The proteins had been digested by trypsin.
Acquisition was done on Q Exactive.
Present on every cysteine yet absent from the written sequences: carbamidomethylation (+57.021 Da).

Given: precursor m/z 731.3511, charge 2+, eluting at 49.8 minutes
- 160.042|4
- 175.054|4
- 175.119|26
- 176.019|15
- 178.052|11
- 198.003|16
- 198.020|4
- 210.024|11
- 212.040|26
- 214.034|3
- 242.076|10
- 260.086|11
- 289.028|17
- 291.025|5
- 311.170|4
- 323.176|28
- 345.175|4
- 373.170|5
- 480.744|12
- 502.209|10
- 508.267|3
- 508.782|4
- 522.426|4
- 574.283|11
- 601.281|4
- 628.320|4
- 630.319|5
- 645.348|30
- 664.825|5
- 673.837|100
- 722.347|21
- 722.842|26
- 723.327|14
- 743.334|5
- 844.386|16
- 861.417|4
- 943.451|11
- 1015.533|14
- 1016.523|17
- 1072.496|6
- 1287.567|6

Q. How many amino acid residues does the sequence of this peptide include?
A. A total of 13 residues.

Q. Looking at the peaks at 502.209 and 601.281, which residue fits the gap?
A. The residue mass of valine (V) is 99.068, which matches the gap of 99.072.

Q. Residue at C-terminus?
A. It is arginine (R).

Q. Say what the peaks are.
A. y1 +R 175.119, y5 645.348, y7 +TD 861.417, y8++ +V 480.744, y11++ +GLE 630.319, y12++ +S 673.837, b3 +DSG 260.086, b4 +L 373.170, b5 +E 502.209, b6 +V 601.281, b12 1287.567, y5-NH3 628.320, y6-NH3 743.334, y7-NH3 844.386, y8-NH3 943.451, y9-NH3 1072.496, y12-H2O++ 664.825, b3-H2O 242.076, a4 345.175, precursor-H2O++ 722.347, precursor-NH3++ 722.842

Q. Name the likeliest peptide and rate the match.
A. DSGLEVTDANRER
Confidence: very strong
Also possible: -

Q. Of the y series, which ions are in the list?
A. y1, y5, y7, y8, y11 and y12.

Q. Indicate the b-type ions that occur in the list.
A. b3, b4, b5, b6 and b12.

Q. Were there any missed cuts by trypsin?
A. The chain stayed uncut after R11, which makes 1.

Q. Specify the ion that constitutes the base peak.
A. The ion observed at m/z 673.837 is y12++. It represents the last 12 residues (SGLEVTDANRER), charge 2+.